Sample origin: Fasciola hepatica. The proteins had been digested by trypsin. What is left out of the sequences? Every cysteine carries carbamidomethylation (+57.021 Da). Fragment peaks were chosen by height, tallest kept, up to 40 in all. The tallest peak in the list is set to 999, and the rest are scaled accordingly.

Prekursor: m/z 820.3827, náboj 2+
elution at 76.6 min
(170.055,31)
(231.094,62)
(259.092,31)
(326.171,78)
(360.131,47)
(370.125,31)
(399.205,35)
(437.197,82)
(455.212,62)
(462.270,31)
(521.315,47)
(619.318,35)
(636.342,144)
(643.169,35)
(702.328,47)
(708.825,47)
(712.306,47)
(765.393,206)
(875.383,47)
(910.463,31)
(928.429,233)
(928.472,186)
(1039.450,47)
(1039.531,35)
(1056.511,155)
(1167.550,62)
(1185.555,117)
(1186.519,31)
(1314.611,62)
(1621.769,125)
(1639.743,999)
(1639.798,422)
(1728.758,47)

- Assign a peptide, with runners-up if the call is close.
  (-17.03)-QLTEEQYEDFAKR
Est. probability: 0.99
Alternatives: none found

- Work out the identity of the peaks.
  326.17 b3, 437.20 b4-H2O, 455.21 b4, 521.32 y4, 619.32 y5-NH3, 636.34 y5, 712.31 b6, 765.39 y6, 875.38 b7, 1056.51 y8, 1167.55 y9-H2O, 1185.56 y9, 1314.61 y10

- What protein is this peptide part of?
  Phospholipid-transporting ATPase (D915_003458, A0A4E0RFL8), residues 630 to 642.

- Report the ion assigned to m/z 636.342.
  m/z: 636.342 | Ion: y5 | Description: the last 5 residues (DFAKR), charge 1+